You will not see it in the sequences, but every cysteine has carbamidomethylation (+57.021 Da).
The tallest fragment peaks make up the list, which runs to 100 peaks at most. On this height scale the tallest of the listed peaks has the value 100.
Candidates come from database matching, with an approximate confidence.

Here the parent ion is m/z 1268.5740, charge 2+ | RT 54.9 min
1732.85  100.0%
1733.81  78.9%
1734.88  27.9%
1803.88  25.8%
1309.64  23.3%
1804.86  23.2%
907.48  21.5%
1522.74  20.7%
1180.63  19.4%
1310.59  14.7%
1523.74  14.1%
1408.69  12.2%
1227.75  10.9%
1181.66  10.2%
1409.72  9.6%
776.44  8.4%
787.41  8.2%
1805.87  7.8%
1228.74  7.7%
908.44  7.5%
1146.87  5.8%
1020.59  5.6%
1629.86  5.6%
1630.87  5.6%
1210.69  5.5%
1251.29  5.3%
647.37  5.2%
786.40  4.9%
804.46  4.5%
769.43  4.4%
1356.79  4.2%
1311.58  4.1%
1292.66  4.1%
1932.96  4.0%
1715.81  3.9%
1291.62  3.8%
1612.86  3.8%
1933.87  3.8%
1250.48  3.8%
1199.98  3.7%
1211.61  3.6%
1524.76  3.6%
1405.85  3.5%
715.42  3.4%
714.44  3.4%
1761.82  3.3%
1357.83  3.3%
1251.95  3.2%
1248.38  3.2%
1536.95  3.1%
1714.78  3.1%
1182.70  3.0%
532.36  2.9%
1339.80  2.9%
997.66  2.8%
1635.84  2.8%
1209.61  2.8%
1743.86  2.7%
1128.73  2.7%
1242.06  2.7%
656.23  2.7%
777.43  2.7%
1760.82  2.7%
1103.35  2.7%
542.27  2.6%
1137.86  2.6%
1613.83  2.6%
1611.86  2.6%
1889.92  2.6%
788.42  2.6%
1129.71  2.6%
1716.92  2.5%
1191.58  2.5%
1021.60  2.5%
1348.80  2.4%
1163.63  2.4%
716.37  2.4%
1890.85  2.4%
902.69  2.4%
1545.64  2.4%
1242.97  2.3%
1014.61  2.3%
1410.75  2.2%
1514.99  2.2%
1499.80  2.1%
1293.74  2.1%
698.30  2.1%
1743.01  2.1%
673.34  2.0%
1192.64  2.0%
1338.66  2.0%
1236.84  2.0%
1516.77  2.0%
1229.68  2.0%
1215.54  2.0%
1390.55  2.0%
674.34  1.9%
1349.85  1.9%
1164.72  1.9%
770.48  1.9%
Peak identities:
y4 532.36
y5 +D 647.37
y6 +E 776.44
y7 +M 907.48
y8 +I 1020.59
y9 +C 1180.63
y10 +E 1309.64
y11 +V 1408.69
y12 +N 1522.74
y13 +L 1635.84
y14 +P 1732.85
y15 +A 1803.88
y16 +E 1932.96
b8 804.46
b10 +PL 1014.61
b11 +N 1128.73
b12 +V 1227.75
b13 +E 1356.79
b14 +C 1516.77
b15 +I 1629.86
b16 +M 1760.82
b17 +E 1889.92
y9-NH3 1163.63
y10-H2O 1291.62
y10-NH3 1292.66
y14-H2O 1714.78
y14-NH3 1715.81
b7-H2O 715.42
b8-H2O 786.40
b8-NH3 787.41
b10-NH3 997.66
b12-H2O 1209.61
b12-NH3 1210.69
b13-H2O 1338.66
b13-NH3 1339.80
b14-NH3 1499.80
b15-H2O 1611.86
b15-NH3 1612.86
b16-NH3 1743.86
y6 13C 777.43
b8-NH3 13C 788.42
y7 13C 908.44
y8 13C 1021.60
y9-NH3 13C 1164.72
y9 13C 1181.66
b12-NH3 13C 1211.61
b12 13C 1228.74
y10-NH3 13C 1293.74
y10 13C 1310.59
b13 13C 1357.83
y11 13C 1409.72
y12 13C 1523.74
b15-NH3 13C 1613.83
b15 13C 1630.87
y14-NH3 13C 1716.92
y14 13C 1733.81
b16 13C 1761.82
y15 13C 1804.86
b17 13C 1890.85
y16 13C 1933.87
Best candidate: MLSANSEAPLNVECIMEDEDLR, confident
Calculated mass: 2535.1291 Da
Error: +1.7 ppm
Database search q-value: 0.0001
From protein: Uncharacterized protein (CHLRE_16g677000v5, A0A2K3CVB0)
Residues: 248-269
Residues the ladder does not order: M1-S6, E19-R22

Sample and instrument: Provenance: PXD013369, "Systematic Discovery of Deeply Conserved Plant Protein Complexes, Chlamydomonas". organism=Chlamydomonas reinhardtii. Recorded for this sample: run type: fraction series; material: whole cells; fraction: 50. The digest was prepared with trypsin. Fragmented using CID. Fragment m/z values are accurate only to about 0.5.